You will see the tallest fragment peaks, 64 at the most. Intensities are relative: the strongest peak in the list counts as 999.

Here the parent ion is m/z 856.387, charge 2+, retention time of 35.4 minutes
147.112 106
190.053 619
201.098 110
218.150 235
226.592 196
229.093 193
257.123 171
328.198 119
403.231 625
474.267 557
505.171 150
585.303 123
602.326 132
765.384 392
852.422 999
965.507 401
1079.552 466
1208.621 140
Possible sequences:
  [+42.0106]-M[+15.9949]NNSQNISYQAGQAK, more likely than not, 70%
  [+42.0106]-M[+15.9949]NNSQNLSYQAGQAK, less likely, 30%
Peak labels for the first candidate: y1 +K at 147.112; y2 +A at 218.150; y4 +GQ at 403.231; y5 +A at 474.267; y6 +Q at 602.326; y7 +Y at 765.384; y8 +S at 852.422; y9 +I at 965.507; y10 +N at 1079.552; b1 +[+42.0106]-M[+15.9949] at 190.053; b4 +NNS at 505.171; y3-H2O at 328.198; y6-NH3 at 585.303; int. NN-CO at 201.098; int. NN at 229.093; int. QAG at 257.123

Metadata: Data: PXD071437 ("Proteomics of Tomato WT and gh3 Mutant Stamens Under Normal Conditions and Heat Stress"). Biological source: Solanum lycopersicum. Sample conditions: strain: Micro-Tom; material: stamens from 10 mm floral buds. The digest was prepared with trypsin. The data come from Q Exactive.